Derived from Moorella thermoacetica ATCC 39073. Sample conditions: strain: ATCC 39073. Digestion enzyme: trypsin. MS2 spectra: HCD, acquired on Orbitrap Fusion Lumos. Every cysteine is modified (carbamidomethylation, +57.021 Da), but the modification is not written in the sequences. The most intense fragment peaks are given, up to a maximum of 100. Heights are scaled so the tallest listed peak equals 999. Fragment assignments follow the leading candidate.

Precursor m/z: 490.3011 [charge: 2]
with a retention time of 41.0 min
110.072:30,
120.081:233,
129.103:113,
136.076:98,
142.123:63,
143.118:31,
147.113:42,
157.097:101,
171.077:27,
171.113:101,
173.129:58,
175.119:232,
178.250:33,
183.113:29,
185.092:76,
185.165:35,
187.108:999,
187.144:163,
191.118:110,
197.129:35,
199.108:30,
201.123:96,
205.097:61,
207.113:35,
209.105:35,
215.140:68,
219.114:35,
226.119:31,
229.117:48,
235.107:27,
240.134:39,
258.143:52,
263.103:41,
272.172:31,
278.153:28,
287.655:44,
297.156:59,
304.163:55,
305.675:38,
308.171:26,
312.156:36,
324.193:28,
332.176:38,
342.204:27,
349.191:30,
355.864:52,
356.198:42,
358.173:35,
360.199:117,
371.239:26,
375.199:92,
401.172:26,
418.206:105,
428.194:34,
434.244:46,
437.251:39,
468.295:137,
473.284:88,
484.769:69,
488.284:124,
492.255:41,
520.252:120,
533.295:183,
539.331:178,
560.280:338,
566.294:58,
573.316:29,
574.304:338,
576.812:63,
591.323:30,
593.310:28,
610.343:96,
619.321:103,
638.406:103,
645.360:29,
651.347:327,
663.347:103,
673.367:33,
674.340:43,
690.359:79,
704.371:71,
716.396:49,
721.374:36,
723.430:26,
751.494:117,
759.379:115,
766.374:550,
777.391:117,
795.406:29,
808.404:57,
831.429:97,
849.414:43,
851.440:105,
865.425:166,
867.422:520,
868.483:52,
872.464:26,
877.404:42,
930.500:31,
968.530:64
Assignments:
175.119  y1 +R
272.172  y2 +P
371.239  y3 +V
468.295  y4 +P
539.331  y5 +A
638.406  y6 +V
751.494  y7 +L
229.117  b2 +EV
342.204  b3 +L
324.193  b3-H2O
201.123  a2
Match: EVLVAPVPR
How sure: good
Chemical formula: C45H78N12O12; Monoisotopic mass: 978.5862 Da; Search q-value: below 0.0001
Probable second peptide in the scan: ESIAHVASIAANER, 3+, precursor 489.92. Ions: y2 304.163, y3 418.206, y5 560.280, y6 673.367, b8 795.406, y8 831.429, y9 930.500